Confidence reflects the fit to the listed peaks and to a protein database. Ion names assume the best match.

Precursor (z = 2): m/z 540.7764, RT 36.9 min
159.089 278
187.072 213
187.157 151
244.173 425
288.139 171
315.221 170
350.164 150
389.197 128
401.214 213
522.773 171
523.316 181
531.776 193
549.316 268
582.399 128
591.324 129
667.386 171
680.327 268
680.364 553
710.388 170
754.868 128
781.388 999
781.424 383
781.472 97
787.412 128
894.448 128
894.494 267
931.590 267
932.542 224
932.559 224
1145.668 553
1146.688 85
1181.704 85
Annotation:
mz,ion
244.173,y2
315.221,y3
549.316,y5
680.327,y6
781.388,y7
894.494,y8
187.072,b2
401.214,b4
531.776,precursor-18^2+
Possible identities:
1. DALTMSFAPK - almost certain, 99%
Mods: none; Molecular formula: C48H77N11O15S; Theoretical neutral mass: 1079.5321 Da; Bond coverage: 6 of 9; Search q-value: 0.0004; Precursor neutral mass: 1079.538 Da

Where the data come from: Species in the dataset: Arabidopsis thaliana and Zea mays. Sucrose-gradient flotation centrifugation of membranes, optional free-flow electrophoresis fractionation, acetone precipitation, overnight trypsin digestion; nanoLC on C18 ChromXP trap and analytical columns (120 min) coupled to a TripleTOF 5600 plus. Enzyme used for proteolysis: trypsin. Which instrument? TripleTOF 5600.